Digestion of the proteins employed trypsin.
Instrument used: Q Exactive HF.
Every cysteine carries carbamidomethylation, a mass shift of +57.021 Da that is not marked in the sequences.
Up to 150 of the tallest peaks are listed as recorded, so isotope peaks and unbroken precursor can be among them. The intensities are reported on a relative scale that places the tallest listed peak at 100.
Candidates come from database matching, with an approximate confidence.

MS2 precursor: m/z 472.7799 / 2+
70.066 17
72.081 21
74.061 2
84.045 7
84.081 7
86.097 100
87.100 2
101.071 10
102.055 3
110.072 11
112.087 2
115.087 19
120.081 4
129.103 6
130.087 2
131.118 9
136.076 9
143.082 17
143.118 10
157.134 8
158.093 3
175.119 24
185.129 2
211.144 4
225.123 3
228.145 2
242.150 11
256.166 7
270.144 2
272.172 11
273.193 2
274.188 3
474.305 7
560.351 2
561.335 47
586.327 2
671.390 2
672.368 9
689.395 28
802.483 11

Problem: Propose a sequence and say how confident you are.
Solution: AALQSSLVR
How sure: 99%

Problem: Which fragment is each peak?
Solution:
- 72.081: imm. V
- 84.045: imm. Q-NH3
- 86.097: imm. L/I
- 87.100: imm. L/I isotope
- 101.071: imm. Q
- 112.087: imm. R-NH3
- 115.087: a2+
- 143.082: b2+
- 157.134: internal AL-CO
- 158.093: y1-NH3+
- 175.119: y1+
- 185.129: internal AL
- 242.150: internal LQ
- 256.166: b3+
- 274.188: y2+
- 561.335: y5+
- 671.390: y6-H2O+
- 672.368: y6-NH3+
- 689.395: y6+
- 802.483: y7+

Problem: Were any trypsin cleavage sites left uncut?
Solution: No site was missed.

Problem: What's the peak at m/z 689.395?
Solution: That peak, m/z 689.395, is y6+: the last 6 residues (QSSLVR), charge 1+.

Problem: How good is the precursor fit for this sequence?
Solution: Calculated m/z: 472.7798; error: +0.2 ppm.